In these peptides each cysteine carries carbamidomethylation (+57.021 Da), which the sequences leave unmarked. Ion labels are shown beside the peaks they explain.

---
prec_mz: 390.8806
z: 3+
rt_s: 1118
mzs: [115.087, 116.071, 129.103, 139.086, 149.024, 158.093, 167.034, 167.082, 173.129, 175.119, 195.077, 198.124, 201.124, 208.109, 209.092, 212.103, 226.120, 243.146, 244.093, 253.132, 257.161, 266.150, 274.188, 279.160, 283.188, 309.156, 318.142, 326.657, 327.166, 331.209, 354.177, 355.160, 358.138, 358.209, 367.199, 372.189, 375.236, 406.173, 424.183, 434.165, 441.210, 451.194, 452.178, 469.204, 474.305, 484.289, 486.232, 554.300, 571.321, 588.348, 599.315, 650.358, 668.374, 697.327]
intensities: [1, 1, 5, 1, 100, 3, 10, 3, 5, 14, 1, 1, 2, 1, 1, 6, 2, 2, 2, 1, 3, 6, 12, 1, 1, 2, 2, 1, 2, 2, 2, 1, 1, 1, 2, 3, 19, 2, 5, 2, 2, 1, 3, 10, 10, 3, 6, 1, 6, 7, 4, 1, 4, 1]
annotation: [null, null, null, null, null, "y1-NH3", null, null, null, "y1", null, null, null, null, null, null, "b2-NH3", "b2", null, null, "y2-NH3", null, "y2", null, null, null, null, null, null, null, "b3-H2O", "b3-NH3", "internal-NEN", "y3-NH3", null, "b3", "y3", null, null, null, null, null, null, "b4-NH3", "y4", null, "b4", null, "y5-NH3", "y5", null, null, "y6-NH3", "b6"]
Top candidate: KNENPNVTVR (99%)
Chemical formula: C48H83N17O17 | Calculated monoisotopic mass: 1169.6153 Da | Precursor mass error: +4.0 ppm | Backbone bonds with an ion: 8 of 9 | Source protein: BIG2 domain-containing protein (HMPREF9195_00010, A0AA87TFW0) | Position in protein: 485-494 | Residues the ladder does not order: K1-N2

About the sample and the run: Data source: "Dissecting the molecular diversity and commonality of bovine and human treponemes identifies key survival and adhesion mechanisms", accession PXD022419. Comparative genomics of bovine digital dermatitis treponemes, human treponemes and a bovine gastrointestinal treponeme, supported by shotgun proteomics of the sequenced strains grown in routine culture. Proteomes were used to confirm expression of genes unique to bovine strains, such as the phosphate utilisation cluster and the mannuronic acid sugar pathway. The sample: material: cell pellet. The protease here was trypsin. Acquired on Q Exactive.